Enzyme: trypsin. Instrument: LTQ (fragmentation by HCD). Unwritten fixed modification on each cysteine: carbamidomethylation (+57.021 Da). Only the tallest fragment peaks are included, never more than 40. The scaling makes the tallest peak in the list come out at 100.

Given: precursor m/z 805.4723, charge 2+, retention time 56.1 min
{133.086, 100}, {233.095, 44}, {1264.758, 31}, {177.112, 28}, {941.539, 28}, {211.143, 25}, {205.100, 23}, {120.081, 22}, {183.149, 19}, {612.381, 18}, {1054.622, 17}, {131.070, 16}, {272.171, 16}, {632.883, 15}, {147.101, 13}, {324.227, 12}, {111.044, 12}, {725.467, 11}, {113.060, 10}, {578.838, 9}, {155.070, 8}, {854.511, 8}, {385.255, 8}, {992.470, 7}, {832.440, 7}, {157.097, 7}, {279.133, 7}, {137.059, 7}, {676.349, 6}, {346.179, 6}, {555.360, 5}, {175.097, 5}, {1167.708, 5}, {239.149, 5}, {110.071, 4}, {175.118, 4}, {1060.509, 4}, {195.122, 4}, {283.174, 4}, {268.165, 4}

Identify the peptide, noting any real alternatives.
1. TMLPLLSELGGIIPR (99%)

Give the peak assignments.
b2 at 233.095; y12 at 1264.758; y9 at 941.539; internal LP at 211.143; a2 at 205.100; internal LP-CO at 183.149; y6 at 612.381; y10 at 1054.622; y2 at 272.171; y12^2+ at 632.883; internal LPL at 324.227; y7 at 725.467; y8 at 854.511; y3 at 385.255; b3 at 346.179; y5 at 555.360; y11 at 1167.708; y1 at 175.118

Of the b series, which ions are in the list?
b2 and b3.